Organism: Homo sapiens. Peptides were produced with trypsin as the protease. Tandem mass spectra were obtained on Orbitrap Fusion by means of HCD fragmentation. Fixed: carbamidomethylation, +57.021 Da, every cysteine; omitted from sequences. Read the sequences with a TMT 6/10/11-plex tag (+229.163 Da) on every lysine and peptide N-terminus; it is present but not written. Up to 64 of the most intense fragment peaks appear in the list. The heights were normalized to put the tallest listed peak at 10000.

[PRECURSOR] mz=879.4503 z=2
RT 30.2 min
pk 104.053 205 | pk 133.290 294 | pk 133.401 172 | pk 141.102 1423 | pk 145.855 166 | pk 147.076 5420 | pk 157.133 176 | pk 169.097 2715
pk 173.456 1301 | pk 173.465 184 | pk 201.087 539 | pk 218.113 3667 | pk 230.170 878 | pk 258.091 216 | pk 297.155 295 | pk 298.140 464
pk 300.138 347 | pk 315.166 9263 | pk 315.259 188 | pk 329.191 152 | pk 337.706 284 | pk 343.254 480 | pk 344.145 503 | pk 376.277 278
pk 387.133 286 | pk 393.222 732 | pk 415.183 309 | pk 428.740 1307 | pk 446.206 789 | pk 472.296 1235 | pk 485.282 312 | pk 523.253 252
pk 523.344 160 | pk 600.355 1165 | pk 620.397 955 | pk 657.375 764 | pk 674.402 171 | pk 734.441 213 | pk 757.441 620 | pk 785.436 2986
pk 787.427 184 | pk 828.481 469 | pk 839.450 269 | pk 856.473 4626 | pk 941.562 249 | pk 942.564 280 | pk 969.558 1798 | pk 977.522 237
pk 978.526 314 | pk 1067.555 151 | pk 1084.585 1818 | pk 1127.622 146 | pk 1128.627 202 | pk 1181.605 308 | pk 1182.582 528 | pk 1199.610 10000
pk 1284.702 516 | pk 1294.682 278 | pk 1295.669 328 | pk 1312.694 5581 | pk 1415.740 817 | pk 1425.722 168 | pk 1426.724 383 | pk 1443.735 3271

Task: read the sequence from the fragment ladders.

The precursor sits at m/z 879.4503 with charge 2+, so the neutral mass is 1756.886 Da.

y series from the C-terminal end, starting value H2O + H+ (19.018):
y1 147.076: +128.058 = Q
y2 218.113: +71.037 = A
y3 315.166: +97.053 = P
y4 446.206: +131.040 = M
Delta (MH+ - last y): 1311.69 = a gap that this step does not resolve

b series, read from the N-terminus, beginning at a proton (1.007):
b1 343.254: +342.247 = L/I with the terminal +229.16
b2 472.296: +129.042 = E
b3 600.355: +128.059 = Q
b4 657.375: +57.020 = G
b5 785.436: +128.061 = Q
b6 856.473: +71.037 = A
b7 969.558: +113.085 = L/I
b8 1084.585: +115.027 = D
b9 1199.610: +115.025 = D
b10 1312.694: +113.084 = L/I
b11 1443.735: +131.041 = M
Between the last b ion and the whole peptide (MH+ - H2O): 296.15 = a gap that this step does not resolve

The matched peptide is LEQGQAIDDLMPAQ, calculated mass 1756.887 Da. The ladders do not distinguish L from I.

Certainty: near certain, 99%
What each peak is: 147.076 y1, 218.113 y2, 315.166 y3, 446.206 y4, 343.254 b1, 472.296 b2, 600.355 b3, 657.375 b4, 785.436 b5, 856.473 b6, 969.558 b7, 1084.585 b8, 1199.610 b9, 1312.694 b10, 1443.735 b11, 201.087 y2-NH3, 297.155 y3-H2O, 298.140 y3-NH3, 839.450 b6-NH3, 1067.555 b8-NH3, 1181.605 b9-H2O, 1182.582 b9-NH3, 1294.682 b10-H2O, 1295.669 b10-NH3, 1425.722 b11-H2O, 315.259 a1, 757.441 a5, 828.481 a6, 941.562 a7, 1284.702 a10, 1415.740 a11, 141.102 PA-CO internal, 169.097 PA internal, 300.138 MPA internal, 344.145 IDD internal, 415.183 AIDD internal, 104.053 imm M, 230.170 whole tag, 942.564 a7 isotope